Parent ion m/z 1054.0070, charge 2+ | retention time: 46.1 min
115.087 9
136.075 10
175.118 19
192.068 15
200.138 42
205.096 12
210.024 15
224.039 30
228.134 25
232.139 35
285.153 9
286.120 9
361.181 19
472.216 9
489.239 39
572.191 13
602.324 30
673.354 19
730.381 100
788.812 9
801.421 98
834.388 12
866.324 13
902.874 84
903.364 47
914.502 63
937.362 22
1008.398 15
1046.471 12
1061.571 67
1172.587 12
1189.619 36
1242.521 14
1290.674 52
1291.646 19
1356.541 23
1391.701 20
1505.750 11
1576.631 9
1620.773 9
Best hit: NLGSDDNTTQFLAGAIQEGR
Est. probability: 0.99
Modifications: none | Elemental formula: C87H139N27O34 | Calculated monoisotopic mass: 2105.9978 Da | Error: +0.8 ppm | Bonds covered: 17 of 19 | Observed mass: 2105.999 Da
Interpreted peaks: 175.118 -> y1; 200.138 -> a2; 228.134 -> b2; 232.139 -> y2; 285.153 -> b3; 361.181 -> y3; 472.216 -> y4-NH3; 489.239 -> y4; 602.324 -> y5; 673.354 -> y6; 730.381 -> y7; 801.421 -> y8; 914.502 -> y9; 1061.571 -> y10; 1172.587 -> y11-NH3; 1189.619 -> y11; 1290.674 -> y12; 1391.701 -> y13; 1505.750 -> y14; 1620.773 -> y15

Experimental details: Proteins were proteolysed with trypsin. The mass spectrometer was Q Exactive HF.